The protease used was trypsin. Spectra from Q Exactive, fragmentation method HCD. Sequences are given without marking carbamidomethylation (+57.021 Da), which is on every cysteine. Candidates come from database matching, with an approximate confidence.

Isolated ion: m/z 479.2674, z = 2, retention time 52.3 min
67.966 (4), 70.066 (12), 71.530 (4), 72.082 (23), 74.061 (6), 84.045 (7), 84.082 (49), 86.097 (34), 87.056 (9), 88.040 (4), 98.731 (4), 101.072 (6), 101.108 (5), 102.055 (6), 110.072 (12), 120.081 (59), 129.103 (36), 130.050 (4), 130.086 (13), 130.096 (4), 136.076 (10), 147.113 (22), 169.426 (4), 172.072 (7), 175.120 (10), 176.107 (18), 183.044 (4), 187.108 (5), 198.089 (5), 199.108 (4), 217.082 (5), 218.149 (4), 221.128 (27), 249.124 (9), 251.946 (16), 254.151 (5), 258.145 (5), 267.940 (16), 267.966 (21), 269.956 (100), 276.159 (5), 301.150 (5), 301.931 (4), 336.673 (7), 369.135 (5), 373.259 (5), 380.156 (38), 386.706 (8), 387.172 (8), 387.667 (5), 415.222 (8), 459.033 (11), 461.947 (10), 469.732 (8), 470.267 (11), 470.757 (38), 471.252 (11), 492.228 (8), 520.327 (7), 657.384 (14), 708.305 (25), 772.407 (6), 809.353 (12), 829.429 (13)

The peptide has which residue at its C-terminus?
Arginine (R)

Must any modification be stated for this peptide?
No, none.

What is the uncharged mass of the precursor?
From (m/z − 1.00728) × 2 we get 956.520 Da.

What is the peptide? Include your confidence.
1. KGDHFVVR (0.99)

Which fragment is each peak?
{"y(1)": 175.120, "y(3)": 373.259, "y(4)": 520.327, "y(5)": 657.384, "y(6)": 772.407, "y(6)^2+": 386.706, "y(7)": 829.429, "y(7)^2+": 415.222, "b(3)": 301.150, "a(1)": 101.108, "precursor-H2O^2+": 470.267, "precursor-NH3^2+": 470.757, "imm. V": 72.082, "imm. K-NH3": 84.082, "imm. D": 88.040, "imm. H": 110.072, "imm. F": 120.081}

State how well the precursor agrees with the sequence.
Computed m/z 479.2669, giving +1.1 ppm error.

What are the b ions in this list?
b3.